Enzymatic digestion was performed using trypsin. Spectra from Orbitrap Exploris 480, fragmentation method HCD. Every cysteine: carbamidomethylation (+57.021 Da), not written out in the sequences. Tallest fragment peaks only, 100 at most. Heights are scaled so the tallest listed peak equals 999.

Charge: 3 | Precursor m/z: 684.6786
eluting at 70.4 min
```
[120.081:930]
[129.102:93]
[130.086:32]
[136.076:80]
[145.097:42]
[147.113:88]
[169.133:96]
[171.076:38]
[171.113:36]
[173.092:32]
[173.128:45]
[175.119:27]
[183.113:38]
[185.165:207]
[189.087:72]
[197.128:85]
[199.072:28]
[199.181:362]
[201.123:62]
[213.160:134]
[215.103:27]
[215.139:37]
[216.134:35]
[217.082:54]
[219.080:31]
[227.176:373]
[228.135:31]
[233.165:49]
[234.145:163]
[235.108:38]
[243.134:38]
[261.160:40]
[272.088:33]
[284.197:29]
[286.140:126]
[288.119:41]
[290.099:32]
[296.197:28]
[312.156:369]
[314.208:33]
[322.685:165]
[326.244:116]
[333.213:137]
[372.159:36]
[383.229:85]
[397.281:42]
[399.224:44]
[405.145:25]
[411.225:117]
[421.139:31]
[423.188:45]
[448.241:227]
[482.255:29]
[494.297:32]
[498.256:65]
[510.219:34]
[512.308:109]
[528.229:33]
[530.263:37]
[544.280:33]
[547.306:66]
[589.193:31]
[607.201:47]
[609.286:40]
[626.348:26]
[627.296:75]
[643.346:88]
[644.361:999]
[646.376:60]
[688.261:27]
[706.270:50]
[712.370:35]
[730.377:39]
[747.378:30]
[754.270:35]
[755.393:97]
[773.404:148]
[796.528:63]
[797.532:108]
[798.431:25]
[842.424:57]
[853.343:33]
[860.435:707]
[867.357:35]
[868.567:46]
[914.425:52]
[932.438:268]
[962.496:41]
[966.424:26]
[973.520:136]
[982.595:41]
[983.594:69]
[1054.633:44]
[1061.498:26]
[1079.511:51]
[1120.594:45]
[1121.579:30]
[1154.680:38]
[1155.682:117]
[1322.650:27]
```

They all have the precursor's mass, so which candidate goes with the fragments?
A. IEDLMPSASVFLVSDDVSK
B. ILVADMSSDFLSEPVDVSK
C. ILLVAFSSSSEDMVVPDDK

Option B, ILVADMSSDFLSEPVDVSK.

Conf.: firm
Assignments: 147.113: y1, 234.145: y2, 333.213: y3, 448.241: y4, 547.306: y5, 644.361: y6, 322.685: y6 2+, 773.404: y7, 860.435: y8, 973.520: y9, 1120.594: y10, 1322.650: y12, 609.286: y17 3+, 227.176: b2, 326.244: b3, 397.281: b4, 512.308: b5, 643.346: b6, 730.377: b7, 932.438: b9, 1079.511: b10, 129.102: y1-H2O, 130.086: y1-NH3, 216.134: y2-H2O, 626.348: y6-H2O, 755.393: y7-H2O, 842.424: y8-H2O, 494.297: b5-H2O, 712.370: b7-H2O, 914.425: b9-H2O, 1061.498: b10-H2O, 199.181: a2, 169.133: internal PV-CO, 171.113: internal VA, 173.128: internal LS-CO, 183.113: internal LS-H2O, 189.087: internal SE-CO, 197.128: internal PV, 199.072: internal SE-H2O, 201.123: internal LS, 215.103: internal VD, 217.082: internal SE, 219.080: internal MS, 233.165: internal FL-CO, 261.160: internal FL, 272.088: internal SSD-H2O, 284.197: internal LVA, 286.140: internal VAD, 290.099: internal SSD, 312.156: internal PVD, 399.224: internal LVAD, 405.145: internal ADMS, 411.225: internal PVDV, 421.139: internal DMSS, 498.256: internal PVDVS, 120.081: Imm-F
Probable second peptide in the scan: LVTADAPVLNILK, 2+, precursor 683.92. Ions: 213.160: b2, 314.208: b3, 796.528: y7, 982.595: y9, 1154.680: y11